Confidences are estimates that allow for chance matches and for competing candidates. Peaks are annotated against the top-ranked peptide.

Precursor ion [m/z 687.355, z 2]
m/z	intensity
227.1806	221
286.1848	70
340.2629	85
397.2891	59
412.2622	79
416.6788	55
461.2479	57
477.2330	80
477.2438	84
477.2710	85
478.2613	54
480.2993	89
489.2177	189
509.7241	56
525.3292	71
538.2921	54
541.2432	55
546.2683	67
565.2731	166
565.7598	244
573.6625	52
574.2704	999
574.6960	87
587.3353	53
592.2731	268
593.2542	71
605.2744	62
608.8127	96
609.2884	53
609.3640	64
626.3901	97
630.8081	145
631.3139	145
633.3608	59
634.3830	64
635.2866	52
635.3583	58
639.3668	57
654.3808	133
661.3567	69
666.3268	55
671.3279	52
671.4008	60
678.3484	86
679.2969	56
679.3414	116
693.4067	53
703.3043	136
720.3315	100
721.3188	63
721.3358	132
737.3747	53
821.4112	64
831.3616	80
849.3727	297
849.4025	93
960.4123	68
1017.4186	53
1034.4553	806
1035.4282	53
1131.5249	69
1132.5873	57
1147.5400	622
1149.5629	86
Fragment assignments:
477.2438  y(5)
592.2731  y(6)
720.3315  y(7)
849.3727  y(8)
489.2177  y(9)++
1034.4553  y(10)
1147.5400  y(11)
574.2704  y(11)++
630.8081  y(12)++
340.2629  b(3)
525.3292  b(5)
654.3808  b(6)
703.3043  y(7)-NH3
831.3616  y(8)-H2O
416.6788  y(8)-NH3++
960.4123  y(9)-NH3
1017.4186  y(10)-NH3
565.2731  y(11)-H2O++
565.7598  y(11)-NH3++
626.3901  a(6)
678.3484  p-H2O++
631.3139  y(12)++ M+1
Interpretation: IILGQEQDS(-18.01)FGGK (prob. 75%); IILGQEQD(-18.01)SFGGK (prob. 10%)
Same sequence; the site is what is uncertain.

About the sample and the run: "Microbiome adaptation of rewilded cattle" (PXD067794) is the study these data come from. This sample is of Bos taurus origin. Conditions of this sample: material: feces; setting: rewilded free-ranging herd, forest and coastal foraging; extract: microbial cell protein, in-gel tryptic digest. The peptides result from digestion with trypsin. Run on timsTOF Pro.